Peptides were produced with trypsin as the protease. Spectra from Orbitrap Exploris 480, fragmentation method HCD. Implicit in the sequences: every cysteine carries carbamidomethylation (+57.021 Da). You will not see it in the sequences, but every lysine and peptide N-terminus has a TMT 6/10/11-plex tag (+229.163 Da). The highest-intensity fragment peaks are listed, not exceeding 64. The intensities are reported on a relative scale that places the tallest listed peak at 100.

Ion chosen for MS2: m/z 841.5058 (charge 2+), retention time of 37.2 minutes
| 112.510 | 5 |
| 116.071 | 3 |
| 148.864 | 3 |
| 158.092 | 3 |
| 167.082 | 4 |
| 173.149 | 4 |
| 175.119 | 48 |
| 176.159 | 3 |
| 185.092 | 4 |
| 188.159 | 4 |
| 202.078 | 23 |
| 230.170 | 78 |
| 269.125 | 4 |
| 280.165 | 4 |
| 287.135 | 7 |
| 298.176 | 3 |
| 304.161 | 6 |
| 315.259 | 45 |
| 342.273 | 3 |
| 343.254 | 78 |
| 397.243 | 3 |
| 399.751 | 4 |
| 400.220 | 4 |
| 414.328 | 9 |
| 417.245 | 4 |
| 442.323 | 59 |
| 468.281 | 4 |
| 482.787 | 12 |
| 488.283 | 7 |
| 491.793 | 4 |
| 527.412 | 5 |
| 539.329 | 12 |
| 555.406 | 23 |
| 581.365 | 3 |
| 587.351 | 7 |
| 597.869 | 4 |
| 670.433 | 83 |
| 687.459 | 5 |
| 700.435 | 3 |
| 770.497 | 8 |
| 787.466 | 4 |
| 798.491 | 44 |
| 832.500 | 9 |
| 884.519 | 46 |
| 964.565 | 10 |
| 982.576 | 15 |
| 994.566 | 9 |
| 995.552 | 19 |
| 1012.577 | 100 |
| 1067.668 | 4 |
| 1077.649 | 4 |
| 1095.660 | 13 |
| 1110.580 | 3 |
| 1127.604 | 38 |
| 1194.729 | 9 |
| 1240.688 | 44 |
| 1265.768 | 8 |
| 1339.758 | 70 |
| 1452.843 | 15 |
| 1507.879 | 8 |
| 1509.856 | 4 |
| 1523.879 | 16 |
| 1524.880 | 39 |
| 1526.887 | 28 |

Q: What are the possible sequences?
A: IVIDQPSIVAIER (0.99)

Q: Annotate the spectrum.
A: 175.119 y1; 304.161 y2; 417.245 y3; 488.283 y4; 587.351 y5; 700.435 y6; 787.466 y7; 884.519 y8; 1012.577 y9; 1127.604 y10; 1240.688 y11; 1339.758 y12; 343.254 b1; 442.323 b2; 555.406 b3; 670.433 b4; 798.491 b5; 982.576 b7; 1095.660 b8; 1194.729 b9; 1265.768 b10; 1507.879 b12; 158.092 y1-NH3; 287.135 y2-NH3; 400.220 y3-NH3; 994.566 y9-H2O; 995.552 y9-NH3; 1110.580 y10-NH3; 964.565 b7-H2O; 1077.649 b8-H2O; 315.259 a1; 414.328 a2; 527.412 a3; 770.497 a5; 1067.668 a8; 832.500 prec-H2O 2+; 167.082 int(PS-H2O); 185.092 int(PS); 280.165 int(PSI-H2O); 298.176 int(PSI); 397.243 int(PSIV); 468.281 int(PSIVA); 581.365 int(PSIVAI); 230.170 intact tag

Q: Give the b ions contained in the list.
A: b1, b2, b3, b4, b5, b7, b8, b9, b10 and b12.

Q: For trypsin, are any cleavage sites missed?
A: No site was missed.